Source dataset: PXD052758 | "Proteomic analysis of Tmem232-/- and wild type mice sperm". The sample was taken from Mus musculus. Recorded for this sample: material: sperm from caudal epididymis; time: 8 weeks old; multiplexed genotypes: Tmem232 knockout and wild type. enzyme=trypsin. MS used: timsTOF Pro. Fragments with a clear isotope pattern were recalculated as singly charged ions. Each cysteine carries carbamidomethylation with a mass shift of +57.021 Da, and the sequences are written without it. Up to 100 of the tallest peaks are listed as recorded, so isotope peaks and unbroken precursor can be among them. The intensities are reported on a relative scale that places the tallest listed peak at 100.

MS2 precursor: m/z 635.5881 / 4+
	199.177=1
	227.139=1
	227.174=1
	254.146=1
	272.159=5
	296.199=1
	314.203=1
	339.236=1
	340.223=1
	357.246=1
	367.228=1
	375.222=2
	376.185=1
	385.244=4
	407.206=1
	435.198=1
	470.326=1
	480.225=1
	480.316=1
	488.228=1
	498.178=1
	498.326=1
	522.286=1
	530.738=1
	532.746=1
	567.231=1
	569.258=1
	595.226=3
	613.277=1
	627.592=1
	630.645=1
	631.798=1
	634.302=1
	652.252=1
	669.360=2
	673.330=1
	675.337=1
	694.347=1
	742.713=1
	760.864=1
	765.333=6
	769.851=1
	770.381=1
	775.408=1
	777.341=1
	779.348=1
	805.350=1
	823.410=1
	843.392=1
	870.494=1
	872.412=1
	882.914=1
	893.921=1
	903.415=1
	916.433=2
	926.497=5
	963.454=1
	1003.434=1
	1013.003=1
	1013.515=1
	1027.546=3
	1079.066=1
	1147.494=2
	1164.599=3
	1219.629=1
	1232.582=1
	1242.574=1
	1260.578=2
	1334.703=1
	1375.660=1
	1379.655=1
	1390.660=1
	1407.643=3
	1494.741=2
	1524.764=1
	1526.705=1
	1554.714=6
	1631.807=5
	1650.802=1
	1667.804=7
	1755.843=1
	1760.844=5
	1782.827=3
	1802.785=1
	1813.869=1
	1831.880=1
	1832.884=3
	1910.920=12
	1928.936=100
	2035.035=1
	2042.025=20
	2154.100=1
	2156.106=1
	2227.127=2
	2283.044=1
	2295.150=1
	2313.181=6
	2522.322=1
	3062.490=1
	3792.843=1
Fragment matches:
375.222  y3
522.286  y4
669.360  y5
926.497  y8
1027.546  y9
1164.599  y10
1334.703  y12
1494.741  y13
1631.807  y14
1760.844  y15
1831.880  y16
916.433  y16++
1928.936  y17
2042.025  y18
742.713  y20+++
2313.181  y21
227.174  b2
314.203  b3
385.244  b4
498.326  b5
872.412  y15-NH3++
1813.869  y16-H2O
1910.920  y17-H2O
1013.003  y18-NH3++
2295.150  y21-H2O
296.199  b3-H2O
367.228  b4-H2O
480.316  b5-H2O
199.177  a2
272.159  internal LSA
376.185  internal FID
435.198  internal PAEH
498.178  internal AEHC
595.226  internal PAEHC
652.252  internal PAEHCG
Match: LLSALLPAEHCGIHTGSLFFIDK
Conf.: 0.99
Competing matches: none in contention
Mods: only the fixed ones | Formula: C117H183N29O32S | Theoretical neutral mass: 2538.3305 Da | Precursor mass error: -2.8 ppm | Share of listed intensity explained: 73% | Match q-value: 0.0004 | Protein: Serine (or cysteine) peptidase inhibitor, clade A (alpha-1 antiproteinase, antitrypsin), member 16 (Serpina16, D3Z660) | Protein's organism: Mus musculus | Order not shown by the fragments: G12-I13, G16-L18, I21-K23